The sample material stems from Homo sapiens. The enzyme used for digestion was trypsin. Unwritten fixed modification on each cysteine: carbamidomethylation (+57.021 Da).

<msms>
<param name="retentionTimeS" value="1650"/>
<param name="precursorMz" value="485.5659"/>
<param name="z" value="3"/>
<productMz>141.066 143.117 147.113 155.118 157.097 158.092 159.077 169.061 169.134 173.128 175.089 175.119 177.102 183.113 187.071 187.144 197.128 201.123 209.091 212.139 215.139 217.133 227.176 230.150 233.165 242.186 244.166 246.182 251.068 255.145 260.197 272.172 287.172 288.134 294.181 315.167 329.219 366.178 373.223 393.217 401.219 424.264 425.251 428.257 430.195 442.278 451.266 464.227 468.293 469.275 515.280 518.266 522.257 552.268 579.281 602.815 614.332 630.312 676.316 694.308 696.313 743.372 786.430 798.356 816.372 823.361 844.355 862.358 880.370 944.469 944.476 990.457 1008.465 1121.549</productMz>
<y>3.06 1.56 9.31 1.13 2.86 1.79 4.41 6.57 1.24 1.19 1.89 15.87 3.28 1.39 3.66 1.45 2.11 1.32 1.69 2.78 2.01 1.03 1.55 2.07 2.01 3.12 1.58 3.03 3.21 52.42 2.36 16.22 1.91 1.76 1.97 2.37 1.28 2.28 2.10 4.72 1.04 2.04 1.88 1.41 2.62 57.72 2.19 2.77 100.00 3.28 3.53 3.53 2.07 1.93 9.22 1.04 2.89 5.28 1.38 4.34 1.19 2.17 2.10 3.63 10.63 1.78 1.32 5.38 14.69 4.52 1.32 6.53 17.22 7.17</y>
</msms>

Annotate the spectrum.
147.113 [y1] | 159.077 [a2] | 169.061 [b2-H2O] | 187.071 [b2] | 246.182 [y2] | 315.167 [int. KGE] | 329.219 [y3-CH4SO] | 393.217 [y3] | 430.195 [b8-NH3²⁺] | 515.280 [y5-CH4SO] | 522.257 [y4] | 579.281 [y5] | 614.332 [b6-H2O] | 630.312 [y6-CH4SO] | 694.308 [y6] | 743.372 [b7-H2O] | 816.372 [y8-CH4SO] | 862.358 [y8-H2O] | 880.370 [y8] | 944.469 [y9-CH4SO] | 990.457 [y9-H2O] | 1008.465 [y9] | 1121.549 [y10]

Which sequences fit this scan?
EGFLKGEDGEM[Oxidation]VK (confidence 0.99)

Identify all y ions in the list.
y1, y2, y3, y4, y5, y6, y8, y9 and y10.

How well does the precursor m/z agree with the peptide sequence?
Calc. m/z 485.5659, error 0.0 ppm.

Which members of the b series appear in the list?
b2.